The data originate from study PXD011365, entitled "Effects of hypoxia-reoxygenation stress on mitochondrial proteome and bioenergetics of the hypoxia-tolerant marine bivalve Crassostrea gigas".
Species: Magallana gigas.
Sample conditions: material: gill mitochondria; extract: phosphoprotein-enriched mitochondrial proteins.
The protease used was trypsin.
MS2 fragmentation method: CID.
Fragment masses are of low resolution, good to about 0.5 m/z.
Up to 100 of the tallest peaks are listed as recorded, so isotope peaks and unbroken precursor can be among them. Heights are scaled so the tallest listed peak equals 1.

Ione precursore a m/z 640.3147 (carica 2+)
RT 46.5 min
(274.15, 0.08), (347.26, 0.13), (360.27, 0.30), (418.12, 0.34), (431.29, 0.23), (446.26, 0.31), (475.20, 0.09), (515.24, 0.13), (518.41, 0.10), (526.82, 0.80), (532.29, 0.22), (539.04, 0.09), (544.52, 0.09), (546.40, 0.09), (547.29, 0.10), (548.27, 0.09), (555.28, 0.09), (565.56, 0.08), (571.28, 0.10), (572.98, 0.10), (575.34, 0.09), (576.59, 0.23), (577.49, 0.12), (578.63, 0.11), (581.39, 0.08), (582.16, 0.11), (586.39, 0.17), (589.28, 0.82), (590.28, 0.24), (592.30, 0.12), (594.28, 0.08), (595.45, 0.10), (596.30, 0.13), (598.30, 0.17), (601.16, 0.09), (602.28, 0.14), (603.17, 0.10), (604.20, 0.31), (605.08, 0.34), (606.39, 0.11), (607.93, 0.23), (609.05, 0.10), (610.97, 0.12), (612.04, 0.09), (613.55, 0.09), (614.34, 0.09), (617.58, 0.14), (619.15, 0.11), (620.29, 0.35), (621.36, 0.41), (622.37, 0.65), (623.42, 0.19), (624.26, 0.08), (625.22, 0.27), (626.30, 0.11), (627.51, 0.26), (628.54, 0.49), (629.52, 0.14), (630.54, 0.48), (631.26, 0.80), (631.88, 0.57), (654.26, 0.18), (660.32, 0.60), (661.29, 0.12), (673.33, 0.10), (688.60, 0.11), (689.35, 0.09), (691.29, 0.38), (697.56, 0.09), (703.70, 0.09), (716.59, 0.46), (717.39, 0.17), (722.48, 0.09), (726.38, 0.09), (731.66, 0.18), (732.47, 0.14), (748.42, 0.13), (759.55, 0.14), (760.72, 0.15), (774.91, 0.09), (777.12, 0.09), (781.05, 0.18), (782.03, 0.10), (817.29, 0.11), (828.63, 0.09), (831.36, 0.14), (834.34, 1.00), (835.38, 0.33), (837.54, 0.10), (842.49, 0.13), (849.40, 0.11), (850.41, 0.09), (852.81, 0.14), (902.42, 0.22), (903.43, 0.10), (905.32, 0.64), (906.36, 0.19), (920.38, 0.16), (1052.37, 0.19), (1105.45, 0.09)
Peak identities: 360.27 (y3), 431.29 (y4), 446.26 (b5), 515.24 (y5-17), 526.82 (y10^2+), 532.29 (y5), 571.28 (y6-18), 589.28 (y6), 590.28 (y6 iso1), 602.28 (b6-18), 605.08 (y12^2+), 620.29 (b6), 631.26 (precursor-18^2+), 660.32 (y7), 661.29 (y7 iso1), 673.33 (b7-18), 691.29 (b7), 748.42 (b8), 831.36 (b9-18), 834.34 (y8), 835.38 (y8 iso1), 849.40 (b9), 902.42 (b10-18), 903.43 (b10-18 iso1), 905.32 (y9), 906.36 (y9 iso1), 920.38 (b10), 1105.45 (b12)
Suggested sequence: AGVFAC[Propionamide]AGTAGQR (probable)
Molecular formula: C53H86N18O17S
Calculated monoisotopic mass: 1278.6139 Da
Share of listed intensity explained: 44%
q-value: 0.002
Residues whose order the peaks leave open: G2-V3, G11-Q12